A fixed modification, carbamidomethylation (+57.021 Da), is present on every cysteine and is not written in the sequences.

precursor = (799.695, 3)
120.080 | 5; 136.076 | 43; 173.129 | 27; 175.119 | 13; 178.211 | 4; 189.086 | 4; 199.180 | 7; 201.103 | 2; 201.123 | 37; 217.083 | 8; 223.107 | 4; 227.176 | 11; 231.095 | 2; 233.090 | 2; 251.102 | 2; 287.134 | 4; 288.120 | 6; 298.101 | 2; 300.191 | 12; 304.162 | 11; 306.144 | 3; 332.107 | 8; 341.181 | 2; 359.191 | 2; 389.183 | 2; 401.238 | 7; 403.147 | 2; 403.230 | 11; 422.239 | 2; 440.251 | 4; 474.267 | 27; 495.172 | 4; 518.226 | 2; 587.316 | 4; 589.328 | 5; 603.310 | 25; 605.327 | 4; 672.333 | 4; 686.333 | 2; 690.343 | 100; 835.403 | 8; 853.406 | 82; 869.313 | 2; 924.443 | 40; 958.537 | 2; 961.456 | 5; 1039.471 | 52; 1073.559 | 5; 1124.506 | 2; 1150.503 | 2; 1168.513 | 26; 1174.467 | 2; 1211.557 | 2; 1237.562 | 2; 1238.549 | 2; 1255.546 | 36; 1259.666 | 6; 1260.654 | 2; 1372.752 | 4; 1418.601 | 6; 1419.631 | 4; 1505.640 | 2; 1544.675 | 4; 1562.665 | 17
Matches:
* SLVTGFTEGSYSEDAYSEAVER (99%)
Formula: C103H153N25O41
Calculated mass: 2396.0656 Da
Share of listed intensity explained: 89%
Bond coverage: 18 of 21
Taxon: Trichoplusia ni
Peak identities:
175.119 → y1
304.162 → y2
403.230 → y3
474.267 → y4
603.310 → y5
690.343 → y6
853.406 → y7
924.443 → y8
1039.471 → y9
1168.513 → y10
1255.546 → y11
1418.601 → y12
1505.640 → y13
1562.665 → y14
201.123 → b2
300.191 → b3
401.238 → b4
605.327 → b6
1544.675 → b15
287.134 → y2-NH3
672.333 → y6-H2O
835.403 → y7-H2O
1150.503 → y10-H2O
440.251 → b5-H2O
587.316 → b6-H2O
961.456 → b10-H2O
1211.557 → b12-H2O
173.129 → a2
189.086 → internal SE-CO
217.083 → internal SE
223.107 → internal SY-CO
233.090 → internal SY-H2O
251.102 → internal SY
288.120 → internal TEG
306.144 → internal TGF
332.107 → internal SED
403.147 → internal SEDA
495.172 → internal YSED
120.080 → F immonium
136.076 → Y immonium

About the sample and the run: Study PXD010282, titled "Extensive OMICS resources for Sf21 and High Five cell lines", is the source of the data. The study covers Spodoptera frugiperda and Trichoplusia ni. Sample conditions: strain: High Five; material: cells; extract: tryptic peptides, high pH reversed-phase prefractionated; method: MaxQuant Andromeda peak list, HCD FTMS. Digestion: trypsin. Where isotope peaks gave a fragment's charge, it was converted to its singly charged m/z.